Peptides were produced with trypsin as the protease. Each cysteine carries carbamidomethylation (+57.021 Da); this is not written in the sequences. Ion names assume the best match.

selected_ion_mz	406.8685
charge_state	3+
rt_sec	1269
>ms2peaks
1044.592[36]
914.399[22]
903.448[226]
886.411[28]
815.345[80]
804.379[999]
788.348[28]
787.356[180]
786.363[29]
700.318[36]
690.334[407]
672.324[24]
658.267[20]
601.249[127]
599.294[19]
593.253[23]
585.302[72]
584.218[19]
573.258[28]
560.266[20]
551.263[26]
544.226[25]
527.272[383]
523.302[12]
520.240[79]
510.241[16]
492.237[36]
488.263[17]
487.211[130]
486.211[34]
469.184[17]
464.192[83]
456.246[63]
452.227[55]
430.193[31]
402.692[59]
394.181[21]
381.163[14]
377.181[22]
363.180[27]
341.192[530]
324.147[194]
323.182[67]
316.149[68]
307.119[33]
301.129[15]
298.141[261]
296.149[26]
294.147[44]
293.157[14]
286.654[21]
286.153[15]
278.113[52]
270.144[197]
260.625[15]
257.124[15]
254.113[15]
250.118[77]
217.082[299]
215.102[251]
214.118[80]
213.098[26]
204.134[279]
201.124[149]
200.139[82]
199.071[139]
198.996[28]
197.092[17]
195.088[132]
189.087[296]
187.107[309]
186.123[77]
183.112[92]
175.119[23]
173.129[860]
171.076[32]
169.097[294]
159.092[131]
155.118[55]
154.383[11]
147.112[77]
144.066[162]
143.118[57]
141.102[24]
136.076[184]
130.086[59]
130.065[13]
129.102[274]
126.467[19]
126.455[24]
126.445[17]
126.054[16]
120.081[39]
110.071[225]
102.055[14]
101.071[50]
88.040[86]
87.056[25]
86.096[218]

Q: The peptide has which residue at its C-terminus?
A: That is lysine (K).

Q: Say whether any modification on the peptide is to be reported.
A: No, none to report.

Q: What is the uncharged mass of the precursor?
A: 1217.584 Da, where the mass equals 3 times (m/z − 1.00728).

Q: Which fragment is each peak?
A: 147.112 -> y1 +K | 204.134 -> y2 +G | 341.192 -> y3 +H | 527.272 -> y4 +W | 690.334 -> y5 +Y | 804.379 -> y6 +N | 402.692 -> y6²⁺ | 903.448 -> y7 +V | 452.227 -> y7²⁺ | 560.266 -> y9²⁺ +DT | 215.102 -> b2 +VD | 316.149 -> b3 +T | 129.102 -> y1-H2O | 130.086 -> y1-NH3 | 186.123 -> y2-H2O | 323.182 -> y3-H2O | 510.241 -> y4-NH3 | 787.356 -> y6-NH3 | 394.181 -> y6-NH3²⁺ | 551.263 -> y9-H2O²⁺ | 197.092 -> b2-H2O | 298.141 -> b3-H2O | 187.107 -> a2 | 173.129 -> int TV-CO | 183.112 -> int TV-H2O | 189.087 -> int DT-CO | 195.088 -> int HG | 199.071 -> int DT-H2O | 201.124 -> int TV | 214.118 -> int VN | 217.082 -> int DT | 250.118 -> int NY-CO | 278.113 -> int NY | 296.149 -> int WH-CO | 324.147 -> int WH | 377.181 -> int VNY | 430.193 -> int DTVN | 464.192 -> int NYW | 487.211 -> int YWH | 544.226 -> int YWHG | 601.249 -> int NYWH | 87.056 -> imm. N | 88.040 -> imm. D | 110.071 -> imm. H | 136.076 -> imm. Y | 159.092 -> imm. W

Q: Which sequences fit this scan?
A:
1) VDTVNYWHGK (prob. 99%)

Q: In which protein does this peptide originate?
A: NADP-dependent oxidoreductase domain-containing protein (SMACR_09251, A0A8S8ZJJ8), residues 363 to 372.

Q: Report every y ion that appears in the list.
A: y1, y2, y3, y4, y5, y6, y7 and y9.

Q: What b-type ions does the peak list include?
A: b2 and b3.

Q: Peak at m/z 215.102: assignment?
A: Ion: b2. m/z: 215.102. Corresponds to the first 2 residues (VD), charge 1+.